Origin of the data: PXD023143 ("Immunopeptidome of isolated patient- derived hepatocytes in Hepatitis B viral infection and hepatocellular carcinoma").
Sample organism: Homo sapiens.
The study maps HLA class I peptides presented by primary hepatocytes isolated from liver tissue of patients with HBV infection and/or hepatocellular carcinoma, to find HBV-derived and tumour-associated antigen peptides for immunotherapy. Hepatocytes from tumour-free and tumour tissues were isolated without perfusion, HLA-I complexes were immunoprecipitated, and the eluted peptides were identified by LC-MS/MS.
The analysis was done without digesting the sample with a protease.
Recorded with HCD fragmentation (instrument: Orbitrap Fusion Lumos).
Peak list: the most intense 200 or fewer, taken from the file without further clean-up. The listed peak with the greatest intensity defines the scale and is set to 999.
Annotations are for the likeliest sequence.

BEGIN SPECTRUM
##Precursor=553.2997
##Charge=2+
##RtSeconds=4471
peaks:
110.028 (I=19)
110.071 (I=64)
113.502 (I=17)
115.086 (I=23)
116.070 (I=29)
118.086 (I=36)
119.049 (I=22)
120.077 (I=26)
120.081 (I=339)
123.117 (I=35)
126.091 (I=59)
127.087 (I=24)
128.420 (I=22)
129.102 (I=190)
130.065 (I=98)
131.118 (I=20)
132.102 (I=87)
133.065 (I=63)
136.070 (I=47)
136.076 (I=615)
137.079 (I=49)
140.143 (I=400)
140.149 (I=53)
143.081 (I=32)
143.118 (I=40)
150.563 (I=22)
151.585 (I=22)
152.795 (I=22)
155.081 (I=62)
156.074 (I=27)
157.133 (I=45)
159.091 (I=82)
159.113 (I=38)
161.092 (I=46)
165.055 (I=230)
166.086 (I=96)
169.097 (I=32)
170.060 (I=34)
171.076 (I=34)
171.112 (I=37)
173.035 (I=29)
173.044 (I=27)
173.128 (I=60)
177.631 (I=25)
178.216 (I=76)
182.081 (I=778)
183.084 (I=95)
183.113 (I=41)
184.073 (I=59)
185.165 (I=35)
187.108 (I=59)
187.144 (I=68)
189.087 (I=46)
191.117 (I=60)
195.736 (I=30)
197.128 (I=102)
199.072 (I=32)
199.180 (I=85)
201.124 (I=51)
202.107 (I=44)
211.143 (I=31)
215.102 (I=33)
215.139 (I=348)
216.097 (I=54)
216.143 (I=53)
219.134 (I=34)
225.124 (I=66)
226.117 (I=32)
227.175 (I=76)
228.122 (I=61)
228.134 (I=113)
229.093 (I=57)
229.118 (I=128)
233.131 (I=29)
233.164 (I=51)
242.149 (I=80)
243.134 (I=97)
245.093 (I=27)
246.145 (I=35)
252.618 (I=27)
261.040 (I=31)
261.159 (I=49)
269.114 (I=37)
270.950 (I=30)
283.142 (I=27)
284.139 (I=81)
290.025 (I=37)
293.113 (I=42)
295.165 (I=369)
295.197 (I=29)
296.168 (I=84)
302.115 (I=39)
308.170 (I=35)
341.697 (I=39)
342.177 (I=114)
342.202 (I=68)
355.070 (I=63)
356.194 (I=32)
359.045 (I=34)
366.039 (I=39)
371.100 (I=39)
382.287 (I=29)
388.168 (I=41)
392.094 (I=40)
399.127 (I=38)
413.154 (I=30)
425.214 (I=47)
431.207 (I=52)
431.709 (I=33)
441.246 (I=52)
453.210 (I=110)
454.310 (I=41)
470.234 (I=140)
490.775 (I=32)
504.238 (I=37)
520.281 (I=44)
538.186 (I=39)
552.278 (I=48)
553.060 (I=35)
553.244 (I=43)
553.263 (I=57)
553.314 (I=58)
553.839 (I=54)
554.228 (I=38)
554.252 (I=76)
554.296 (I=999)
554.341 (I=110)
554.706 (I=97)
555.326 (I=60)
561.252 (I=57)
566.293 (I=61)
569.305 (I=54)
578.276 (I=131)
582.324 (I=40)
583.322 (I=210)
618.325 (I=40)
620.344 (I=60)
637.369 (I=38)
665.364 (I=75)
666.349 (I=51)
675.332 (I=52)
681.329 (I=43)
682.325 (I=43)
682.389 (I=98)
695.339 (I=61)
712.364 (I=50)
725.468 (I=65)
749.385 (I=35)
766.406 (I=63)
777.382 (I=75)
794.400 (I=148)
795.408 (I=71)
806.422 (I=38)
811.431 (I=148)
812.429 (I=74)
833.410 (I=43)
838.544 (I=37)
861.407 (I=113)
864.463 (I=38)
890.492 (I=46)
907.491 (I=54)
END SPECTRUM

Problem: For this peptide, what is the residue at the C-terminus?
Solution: Tyrosine (Y).

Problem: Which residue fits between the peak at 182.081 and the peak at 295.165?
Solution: The residue matching the gap of 113.084 is leucine or isoleucine (L/I), residue mass 113.084.

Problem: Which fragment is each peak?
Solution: 182.081 (y1) | 136.076 (imm. Y) | 295.165 (y2) | 583.322 (b5) | 811.431 (b7) | 794.400 (b7-17) | 470.234 (b4) | 342.177 (int(NNL)) | 453.210 (b4-17) | 682.389 (b6) | 183.084 (y1 iso1) | 296.168 (y2 iso1) | 242.149 (b2) | 665.364 (b6-17) | 812.429 (b7 iso1) | 795.408 (b7-17 iso1) | 342.202 (int(LVE)) | 225.124 (b2-17) | 566.293 (b5-17) | 555.326 (a5) | 907.491 (b8-17) | 441.246 (int(NNLV)) | 137.079 (imm. Y iso1) | 356.194 (b3)

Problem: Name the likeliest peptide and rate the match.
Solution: LQNNLVELY
Assignment confidence: 0.99